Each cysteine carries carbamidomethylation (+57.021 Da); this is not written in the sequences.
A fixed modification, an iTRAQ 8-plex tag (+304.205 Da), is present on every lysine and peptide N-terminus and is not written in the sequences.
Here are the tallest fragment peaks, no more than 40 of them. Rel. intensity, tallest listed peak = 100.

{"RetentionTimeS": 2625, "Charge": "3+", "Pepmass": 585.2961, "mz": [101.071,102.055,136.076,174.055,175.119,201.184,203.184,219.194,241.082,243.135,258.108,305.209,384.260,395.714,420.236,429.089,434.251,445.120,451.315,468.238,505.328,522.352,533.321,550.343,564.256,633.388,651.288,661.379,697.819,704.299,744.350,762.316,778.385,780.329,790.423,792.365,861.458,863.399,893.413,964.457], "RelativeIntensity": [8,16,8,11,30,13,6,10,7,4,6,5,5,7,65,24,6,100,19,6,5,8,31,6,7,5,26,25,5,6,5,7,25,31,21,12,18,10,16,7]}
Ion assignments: 101.071 [imm(Q)] | 102.055 [imm(E)] | 175.119 [y1] | 243.135 [internal LE] | 258.108 [internal QE] | 305.209 [intact tag] | 420.236 [b1] | 505.328 [a2] | 533.321 [b2] | 564.256 [y4] | 633.388 [a3] | 651.288 [y5] | 661.379 [b3] | 762.316 [y6-H2O] | 780.329 [y6] | 790.423 [b4] | 861.458 [b5] | 893.413 [y7] | 964.457 [y8]
Ranking:
1. DIQEALESCQTR (confidence 99%)
Error: +2.6 ppm | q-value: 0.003 | Protein match: Transmembrane and coiled-coil domain family 3 (Tmcc3, A0ABK0LNJ4) | Protein positions: 419-430 | Observed mass: 1752.866 Da | Stretches of unproven order: C9-T11

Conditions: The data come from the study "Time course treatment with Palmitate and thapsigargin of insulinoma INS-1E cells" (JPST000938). Source species: Rattus rattus. Sample details: material: INS-1E insulinoma cells; strain: INS-1E. Cleavage enzyme: trypsin. For these measurements the instrument was LTQ Orbitrap Velos and fragmentation was done by HCD.